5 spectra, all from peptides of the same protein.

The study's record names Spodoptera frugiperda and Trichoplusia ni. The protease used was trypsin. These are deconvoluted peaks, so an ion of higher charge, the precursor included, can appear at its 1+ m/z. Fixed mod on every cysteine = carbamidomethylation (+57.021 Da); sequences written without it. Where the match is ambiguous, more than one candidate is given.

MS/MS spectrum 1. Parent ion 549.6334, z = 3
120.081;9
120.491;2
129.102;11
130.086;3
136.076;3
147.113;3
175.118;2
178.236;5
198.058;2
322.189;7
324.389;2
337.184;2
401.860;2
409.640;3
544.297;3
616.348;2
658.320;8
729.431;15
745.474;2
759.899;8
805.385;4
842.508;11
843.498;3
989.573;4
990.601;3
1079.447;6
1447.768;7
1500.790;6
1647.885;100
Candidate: KANTDGAFLIRPSEK
Match probability: 99%
Ion assignments: 120.081 (imm. F), 129.102 (y1-H2O), 130.086 (y1-NH3), 147.113 (y1), 616.348 (y5), 658.320 (b7), 729.431 (y6), 759.899 (y14 2+), 805.385 (b8), 842.508 (y7), 989.573 (y8), 1447.768 (y13), 1500.790 (b14)

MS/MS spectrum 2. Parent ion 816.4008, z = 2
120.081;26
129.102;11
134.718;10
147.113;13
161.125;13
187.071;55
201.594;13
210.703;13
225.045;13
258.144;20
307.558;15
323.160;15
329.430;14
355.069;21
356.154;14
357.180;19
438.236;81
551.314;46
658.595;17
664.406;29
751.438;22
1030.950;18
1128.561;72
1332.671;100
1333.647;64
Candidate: GEIGFDDFSLLYQK
Match probability: 99%
Ion assignments: 120.081 (imm. F), 129.102 (y1-H2O), 147.113 (y1), 187.071 (b2), 258.144 (y2-NH3), 357.180 (b4), 438.236 (y3), 664.406 (y5), 751.438 (y6), 1128.561 (y9)

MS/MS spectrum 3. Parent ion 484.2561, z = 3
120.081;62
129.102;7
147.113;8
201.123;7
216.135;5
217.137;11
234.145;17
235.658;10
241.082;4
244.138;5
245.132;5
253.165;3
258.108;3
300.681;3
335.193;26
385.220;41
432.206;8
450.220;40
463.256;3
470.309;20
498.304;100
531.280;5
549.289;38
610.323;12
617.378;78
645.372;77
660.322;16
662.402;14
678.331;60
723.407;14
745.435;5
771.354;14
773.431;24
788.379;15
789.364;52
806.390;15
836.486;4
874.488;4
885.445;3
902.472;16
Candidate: LRDLFQEVDTSK
Match probability: 99%
Ion assignments: 120.081 (imm. F), 129.102 (y1-H2O), 147.113 (y1), 216.135 (y2-H2O), 234.145 (y2), 253.165 (b2-NH3), 258.108 (internal QE), 335.193 (y3), 385.220 (b3), 432.206 (y4-H2O), 450.220 (y4), 470.309 (a4), 498.304 (b4), 531.280 (y5-H2O), 549.289 (y5), 617.378 (a5), 645.372 (b5), 660.322 (y6-H2O), 678.331 (y6), 745.435 (a6), 773.431 (b6), 788.379 (y7-H2O), 789.364 (y7-NH3), 806.390 (y7), 885.445 (b7-NH3), 902.472 (b7)

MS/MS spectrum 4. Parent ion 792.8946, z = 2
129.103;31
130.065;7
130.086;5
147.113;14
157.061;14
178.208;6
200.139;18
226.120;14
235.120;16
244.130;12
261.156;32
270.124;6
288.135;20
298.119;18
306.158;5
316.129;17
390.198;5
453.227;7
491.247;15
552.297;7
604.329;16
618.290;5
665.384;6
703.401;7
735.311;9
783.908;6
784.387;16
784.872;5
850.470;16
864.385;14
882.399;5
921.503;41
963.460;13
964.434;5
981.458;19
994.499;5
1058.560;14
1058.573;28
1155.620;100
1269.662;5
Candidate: EWNPHAFVLTENK
Match probability: 99%
Ion assignments: 129.103 (y1-H2O), 130.086 (y1-NH3), 147.113 (y1), 235.120 (internal PH), 244.130 (y2-NH3), 261.156 (y2), 288.135 (a2), 298.119 (b2-H2O), 306.158 (internal PHA), 316.129 (b2), 390.198 (y3), 453.227 (internal PHAF), 491.247 (y4), 552.297 (internal PHAFV), 604.329 (y5), 703.401 (y6), 784.387 (p-NH3 2+), 850.470 (y7), 864.385 (b7-H2O), 882.399 (b7), 921.503 (y8), 964.434 (b8-NH3), 981.458 (b8), 1058.560 (y9), 1155.620 (y10), 1269.662 (y11)

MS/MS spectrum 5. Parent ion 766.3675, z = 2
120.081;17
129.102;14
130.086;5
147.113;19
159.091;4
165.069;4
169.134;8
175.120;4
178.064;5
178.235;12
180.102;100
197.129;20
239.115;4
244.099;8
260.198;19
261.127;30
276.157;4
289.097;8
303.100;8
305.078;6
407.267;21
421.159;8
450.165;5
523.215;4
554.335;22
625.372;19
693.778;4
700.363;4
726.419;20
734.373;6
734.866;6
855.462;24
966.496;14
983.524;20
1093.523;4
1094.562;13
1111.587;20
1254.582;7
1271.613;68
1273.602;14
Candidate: LM(ox)CQQETAFFLK
Match probability: 99%
Ion assignments: 120.081 (imm. F), 129.102 (y1-H2O), 130.086 (y1-NH3), 147.113 (y1), 197.129 (b2-CH4SO), 260.198 (y2), 261.127 (b2), 289.097 (internal CQ), 407.267 (y3), 421.159 (b3), 554.335 (y4), 625.372 (y5), 726.419 (y6), 734.373 (p-CH4SO 2+), 855.462 (y7), 966.496 (y8-NH3), 983.524 (y8), 1094.562 (y9-NH3), 1111.587 (y9), 1254.582 (y10-NH3), 1271.613 (y10)

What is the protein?
1-phosphatidylinositol 4,5-bisphosphate phosphodiesterase gamma (LOC113505041, A0A7E5WSW5, Trichoplusia ni).

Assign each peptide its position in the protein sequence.
LRDLFQEVDTSK (189-200), GEIGFDDFSLLYQK (202-215), EWNPHAFVLTENK (495-507), KANTDGAFLIRPSEK (674-688), LMCQQETAFFLK (976-987).

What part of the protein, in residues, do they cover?
covered=66; length=1201 residues; coverage=5%